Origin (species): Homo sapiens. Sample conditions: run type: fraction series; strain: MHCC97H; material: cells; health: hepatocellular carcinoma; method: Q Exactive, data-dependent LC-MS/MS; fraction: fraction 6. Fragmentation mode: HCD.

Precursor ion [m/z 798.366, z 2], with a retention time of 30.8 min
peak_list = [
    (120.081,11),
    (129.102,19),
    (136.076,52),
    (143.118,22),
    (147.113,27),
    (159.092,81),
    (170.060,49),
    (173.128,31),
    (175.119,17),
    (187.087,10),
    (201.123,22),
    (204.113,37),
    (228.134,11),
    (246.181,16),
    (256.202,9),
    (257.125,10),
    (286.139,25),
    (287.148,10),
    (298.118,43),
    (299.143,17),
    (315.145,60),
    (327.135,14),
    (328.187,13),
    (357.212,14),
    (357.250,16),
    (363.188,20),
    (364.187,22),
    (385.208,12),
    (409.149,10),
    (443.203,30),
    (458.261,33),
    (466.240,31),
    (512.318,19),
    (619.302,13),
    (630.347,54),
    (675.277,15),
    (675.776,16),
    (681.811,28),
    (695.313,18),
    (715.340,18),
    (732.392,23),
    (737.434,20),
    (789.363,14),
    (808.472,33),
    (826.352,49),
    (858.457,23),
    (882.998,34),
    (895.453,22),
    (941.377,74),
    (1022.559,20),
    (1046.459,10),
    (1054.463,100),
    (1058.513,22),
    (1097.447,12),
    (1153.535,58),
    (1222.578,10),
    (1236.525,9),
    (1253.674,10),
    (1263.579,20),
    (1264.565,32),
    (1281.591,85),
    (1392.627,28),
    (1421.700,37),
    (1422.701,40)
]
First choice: WQQVIDMNDYQR
Match probability: 0.99
Runners-up: -
PTMs: none
Elemental formula: C69H102N20O22S
Bonds covered: 8 of 11
Protein match: UDP-glucose 6-dehydrogenase (UGDH, O60701)
Protein positions: 300-311
Protein's organism: Homo sapiens
Order not fixed by the main ion series: W1-Q2, N8-D9, Y10-Q11
Marked peaks: 175.119 y1 | 466.240 y3 | 695.313 y5 | 826.352 y6 | 941.377 y7 | 1054.463 y8 | 1153.535 y9 | 1281.591 y10 | 315.145 b2 | 443.203 b3 | 1263.579 y10-H2O | 1264.565 y10-NH3 | 1392.627 y11-NH3 | 298.118 b2-NH3 | 287.148 a2 | 789.363 precursor-H2O²⁺ | 228.134 internal-QV | 257.125 internal-QQ | 328.187 internal-VID | 136.076 immonium Y | 159.092 immonium W